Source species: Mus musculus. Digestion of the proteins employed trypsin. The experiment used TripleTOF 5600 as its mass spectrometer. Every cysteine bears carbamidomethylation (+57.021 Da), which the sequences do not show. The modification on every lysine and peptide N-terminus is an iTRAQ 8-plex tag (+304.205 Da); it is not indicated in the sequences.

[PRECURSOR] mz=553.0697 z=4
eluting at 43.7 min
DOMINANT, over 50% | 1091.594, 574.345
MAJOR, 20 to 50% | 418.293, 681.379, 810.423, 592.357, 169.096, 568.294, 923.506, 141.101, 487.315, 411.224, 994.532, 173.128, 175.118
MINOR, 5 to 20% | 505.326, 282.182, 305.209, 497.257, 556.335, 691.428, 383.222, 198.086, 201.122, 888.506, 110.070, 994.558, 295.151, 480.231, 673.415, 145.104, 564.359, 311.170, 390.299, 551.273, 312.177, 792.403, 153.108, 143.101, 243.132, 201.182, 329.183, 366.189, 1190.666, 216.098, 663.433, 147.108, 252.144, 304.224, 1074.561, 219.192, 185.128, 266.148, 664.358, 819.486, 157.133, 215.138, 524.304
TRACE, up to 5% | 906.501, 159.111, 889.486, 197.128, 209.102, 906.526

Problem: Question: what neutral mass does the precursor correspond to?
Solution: From (m/z − 1.00728) × 4 we get 2208.250 Da.

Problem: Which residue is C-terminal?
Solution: Arginine [R].

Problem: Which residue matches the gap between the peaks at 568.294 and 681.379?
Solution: Spacing 113.085 -> leucine or isoleucine (L/I), residue mass 113.084.

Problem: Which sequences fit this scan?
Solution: ISSVQSIVPALEIANAHR, probability 99%

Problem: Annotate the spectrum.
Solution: imm H = 110.070, int(PA-CO) = 141.101, int(AL-CO) = 157.133, int(PA) = 169.096, int(SI-CO) = 173.128, y1 = 175.118, int(AL) = 185.128, int(VP) = 197.128, int(QS-H2O) = 198.086, int(SI) = 201.122, int(AH) = 209.102, int(LE-CO) = 215.138, int(QS) = 216.098, int(LE) = 243.132, int(PAL) = 282.182, y2-NH3 = 295.151, int(QSI-H2O) = 311.170, y2 = 312.177, int(QSI) = 329.183, y3-NH3 = 366.189, y3 = 383.222, a1 = 390.299, int(PALE) = 411.224, b1 = 418.293, y4-NH3 = 480.231, b2-H2O = 487.315, y4 = 497.257, b2 = 505.326, int(PALEI) = 524.304, y5-NH3 = 551.273, a3 = 564.359, y5 = 568.294, b3-H2O = 574.345, b3 = 592.357, a4 = 663.433, y6-NH3 = 664.358, b4-H2O = 673.415, y6 = 681.379, b4 = 691.428, y7-H2O = 792.403, y7 = 810.423, b5 = 819.486, b6-H2O = 888.506, b6-NH3 = 889.486, b6 = 906.526, y8 = 923.506, y9 = 994.532, y10-NH3 = 1074.561, y10 = 1091.594, y11 = 1190.666

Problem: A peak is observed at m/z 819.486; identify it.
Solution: The ion b5 gives the peak at m/z 819.486; it corresponds to the first 5 residues (ISSVQ), charge 1+.

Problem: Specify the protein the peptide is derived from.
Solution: 60 kDa heat shock protein, mitochondrial (Hspd1, P63038), residues 251 to 268.